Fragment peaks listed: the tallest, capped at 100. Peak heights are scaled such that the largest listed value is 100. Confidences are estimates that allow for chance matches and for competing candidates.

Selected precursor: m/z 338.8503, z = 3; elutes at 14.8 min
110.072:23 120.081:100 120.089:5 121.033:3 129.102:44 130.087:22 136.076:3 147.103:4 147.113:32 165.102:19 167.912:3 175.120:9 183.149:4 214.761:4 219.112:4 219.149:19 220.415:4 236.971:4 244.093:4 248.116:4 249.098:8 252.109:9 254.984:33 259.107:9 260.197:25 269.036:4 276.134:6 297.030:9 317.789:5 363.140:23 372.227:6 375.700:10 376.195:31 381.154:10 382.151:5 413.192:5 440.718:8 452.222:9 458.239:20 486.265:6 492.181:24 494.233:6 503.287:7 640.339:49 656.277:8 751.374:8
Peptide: VFQHNELK (prob. 0.99)
Elemental formula: C46H71N13O13
Calculated monoisotopic mass: 1013.5294 Da
Matched intensity: 69%
Cleavages seen: 5 of 7
Protein's organism: Homo sapiens
Precursor neutral mass: 1013.529 Da
Explained peaks: 110.072 imm(H); 120.081 imm(F); 129.102 y1-H2O; 130.087 y1-NH3; 147.113 y1; 219.149 a2; 244.093 internal NE; 252.109 internal HN; 260.197 y2; 276.134 internal FQ; 363.140 internal HNE-H2O; 375.700 y6-H2O(2+); 376.195 y6-NH3(2+); 381.154 internal HNE; 413.192 internal FQH; 458.239 y7(2+); 494.233 internal HNEL; 503.287 y4; 640.339 y5; 751.374 y6-NH3

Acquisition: The biological source of the sample is Homo sapiens. Cleaved with trypsin. The fragmentation method was HCD.